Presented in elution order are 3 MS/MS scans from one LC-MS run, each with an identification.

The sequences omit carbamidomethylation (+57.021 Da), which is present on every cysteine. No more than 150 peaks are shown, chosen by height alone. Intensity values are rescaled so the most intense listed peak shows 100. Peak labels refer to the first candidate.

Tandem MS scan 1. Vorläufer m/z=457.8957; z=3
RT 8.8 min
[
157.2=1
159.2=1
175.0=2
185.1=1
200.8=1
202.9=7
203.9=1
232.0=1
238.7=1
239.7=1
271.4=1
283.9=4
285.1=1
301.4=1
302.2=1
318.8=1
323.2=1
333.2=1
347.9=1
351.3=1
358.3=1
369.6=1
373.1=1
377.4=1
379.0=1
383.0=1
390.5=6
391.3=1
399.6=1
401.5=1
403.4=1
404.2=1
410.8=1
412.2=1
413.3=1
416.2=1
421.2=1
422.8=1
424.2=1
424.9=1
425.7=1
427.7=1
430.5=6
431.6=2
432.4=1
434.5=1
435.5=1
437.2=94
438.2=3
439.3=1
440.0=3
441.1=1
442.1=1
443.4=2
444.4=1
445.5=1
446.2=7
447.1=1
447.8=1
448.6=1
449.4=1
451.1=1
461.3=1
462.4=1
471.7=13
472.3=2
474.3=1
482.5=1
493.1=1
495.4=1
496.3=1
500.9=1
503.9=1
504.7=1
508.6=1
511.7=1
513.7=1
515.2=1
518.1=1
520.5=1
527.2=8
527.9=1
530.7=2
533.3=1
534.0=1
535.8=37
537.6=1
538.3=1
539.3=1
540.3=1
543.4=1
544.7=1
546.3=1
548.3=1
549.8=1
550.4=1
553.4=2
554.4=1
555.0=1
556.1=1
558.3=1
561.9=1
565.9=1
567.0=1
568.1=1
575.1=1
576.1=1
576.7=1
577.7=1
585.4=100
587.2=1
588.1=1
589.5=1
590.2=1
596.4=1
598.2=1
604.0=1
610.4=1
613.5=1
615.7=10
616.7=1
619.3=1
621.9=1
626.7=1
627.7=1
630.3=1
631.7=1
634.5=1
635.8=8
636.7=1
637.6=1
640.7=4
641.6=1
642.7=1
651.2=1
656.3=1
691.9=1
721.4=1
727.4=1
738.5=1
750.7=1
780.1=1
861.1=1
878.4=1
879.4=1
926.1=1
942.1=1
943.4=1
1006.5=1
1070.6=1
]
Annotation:
  471.7 y8^2
  535.8 y9^2
  585.4 y10^2
  635.8 y11^2
  202.9 b2
  175.0 a2
Match: TTVQGM[+15.9949]YNSARK
Chance of being right: 0.90
Other possibilities: none in contention
Calculated monoisotopic mass: 1370.6612 Da
Backbone bonds with an ion: 4 of 11
Protein: UPF0251 protein C8U37_10850 (C8U37_10850, A0A2T5IL03)

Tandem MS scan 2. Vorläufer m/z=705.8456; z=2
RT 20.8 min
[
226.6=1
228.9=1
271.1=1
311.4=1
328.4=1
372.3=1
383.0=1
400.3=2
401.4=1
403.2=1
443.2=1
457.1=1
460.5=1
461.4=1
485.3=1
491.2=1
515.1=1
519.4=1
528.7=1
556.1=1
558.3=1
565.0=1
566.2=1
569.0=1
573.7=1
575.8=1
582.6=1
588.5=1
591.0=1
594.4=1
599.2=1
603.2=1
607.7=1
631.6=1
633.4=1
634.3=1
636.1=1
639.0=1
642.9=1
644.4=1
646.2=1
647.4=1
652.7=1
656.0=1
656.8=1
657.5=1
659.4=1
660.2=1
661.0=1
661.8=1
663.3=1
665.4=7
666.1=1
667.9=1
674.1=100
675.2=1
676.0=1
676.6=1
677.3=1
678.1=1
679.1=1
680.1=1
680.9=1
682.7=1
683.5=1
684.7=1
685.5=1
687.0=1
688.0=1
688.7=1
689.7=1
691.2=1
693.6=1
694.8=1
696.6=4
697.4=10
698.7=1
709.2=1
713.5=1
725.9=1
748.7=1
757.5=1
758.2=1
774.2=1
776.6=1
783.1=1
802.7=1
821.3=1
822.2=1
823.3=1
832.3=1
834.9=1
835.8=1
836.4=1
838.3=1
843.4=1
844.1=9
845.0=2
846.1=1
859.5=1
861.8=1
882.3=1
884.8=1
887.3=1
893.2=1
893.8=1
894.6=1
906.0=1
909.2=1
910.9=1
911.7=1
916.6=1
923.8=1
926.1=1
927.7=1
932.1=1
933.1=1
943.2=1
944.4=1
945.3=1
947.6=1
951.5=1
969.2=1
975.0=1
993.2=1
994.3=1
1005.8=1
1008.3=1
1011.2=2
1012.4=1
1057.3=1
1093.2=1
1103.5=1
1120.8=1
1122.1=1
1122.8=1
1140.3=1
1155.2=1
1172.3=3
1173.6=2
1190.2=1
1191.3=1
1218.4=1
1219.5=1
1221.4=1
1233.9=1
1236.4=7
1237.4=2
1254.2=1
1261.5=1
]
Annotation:
  674.1 b5-NH3
  696.6 p-H2O^2
  675.2 b5-NH3 M+1
Match: RNEQYM[+15.9949]LGLDR
Chance of being right: 0.90
Other possibilities: none in contention
Calculated monoisotopic mass: 1409.6721 Da
Backbone bonds with an ion: 0 of 10
Protein: Putative membrane-anchored protein (C8U37_1138, A0A2T5III2)

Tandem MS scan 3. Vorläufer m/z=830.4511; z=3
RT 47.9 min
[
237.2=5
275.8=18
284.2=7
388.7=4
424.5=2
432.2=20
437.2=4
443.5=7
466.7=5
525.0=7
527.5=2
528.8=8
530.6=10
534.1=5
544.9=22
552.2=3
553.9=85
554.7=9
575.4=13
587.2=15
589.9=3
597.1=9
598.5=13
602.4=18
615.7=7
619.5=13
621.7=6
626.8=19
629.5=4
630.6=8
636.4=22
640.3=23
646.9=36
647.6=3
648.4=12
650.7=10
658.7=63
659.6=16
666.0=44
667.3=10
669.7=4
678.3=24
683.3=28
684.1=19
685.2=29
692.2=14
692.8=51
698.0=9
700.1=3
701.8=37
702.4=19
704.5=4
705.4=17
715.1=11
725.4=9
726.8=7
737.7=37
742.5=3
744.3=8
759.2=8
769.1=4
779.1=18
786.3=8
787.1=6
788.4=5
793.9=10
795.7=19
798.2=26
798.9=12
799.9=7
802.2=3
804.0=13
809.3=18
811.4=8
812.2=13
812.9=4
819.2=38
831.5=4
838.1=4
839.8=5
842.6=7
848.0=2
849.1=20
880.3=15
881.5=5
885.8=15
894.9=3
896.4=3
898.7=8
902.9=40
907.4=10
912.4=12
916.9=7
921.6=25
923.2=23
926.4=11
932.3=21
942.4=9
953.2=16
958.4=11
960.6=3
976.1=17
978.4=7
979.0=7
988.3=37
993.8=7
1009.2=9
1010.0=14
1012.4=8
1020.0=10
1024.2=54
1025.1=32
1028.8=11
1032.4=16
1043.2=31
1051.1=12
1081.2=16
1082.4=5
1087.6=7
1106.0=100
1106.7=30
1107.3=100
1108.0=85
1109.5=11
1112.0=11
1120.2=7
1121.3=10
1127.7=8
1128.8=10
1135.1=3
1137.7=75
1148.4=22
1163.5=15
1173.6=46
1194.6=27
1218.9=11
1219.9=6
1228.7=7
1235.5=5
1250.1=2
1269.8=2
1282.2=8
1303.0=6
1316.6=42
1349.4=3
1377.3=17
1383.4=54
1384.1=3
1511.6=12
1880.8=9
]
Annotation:
  666.0 y6
  779.1 y7
  880.3 y8
  1009.2 y9
  553.9 y10^2
  1316.6 y12
  658.7 y12^2
  715.1 y13^2
  759.2 y14^2
  809.3 y15^2
  978.4 y18^2
  1043.2 y19^2
  1107.3 y20^2
  275.8 b2
  534.1 b4
  744.3 b6
  530.6 b9^2
  1173.6 b10
  587.2 b10^2
  1383.4 b12
  692.8 b12^2
  912.4 b16^2
  1012.4 b18^2
  626.8 b11-H2O^2
  683.3 b12-H2O^2
  646.9 b5 or y18-H2O^3
Match: FQEEIPKTSLPLPETIAETFAK
Chance of being right: 0.99
Other possibilities: none in contention
Calculated monoisotopic mass: 2488.3101 Da
Backbone bonds with an ion: 14 of 21
Protein: DegV family protein with EDD domain (C8U37_12034, A0A2T5IDA6)

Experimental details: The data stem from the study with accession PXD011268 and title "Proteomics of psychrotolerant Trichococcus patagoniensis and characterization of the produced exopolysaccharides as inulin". Biological source: Trichococcus patagoniensis. Sample conditions: strain: DSM 18806T; material: cells; treatment: growth at 0 °C; extract: French press lysate, in-gel tryptic digest; fraction: gel slice d. The digest was prepared with trypsin. Recorded with CID fragmentation (instrument: LTQ Orbitrap). Fragments were measured at unit resolution, so match them within 0.5 m/z.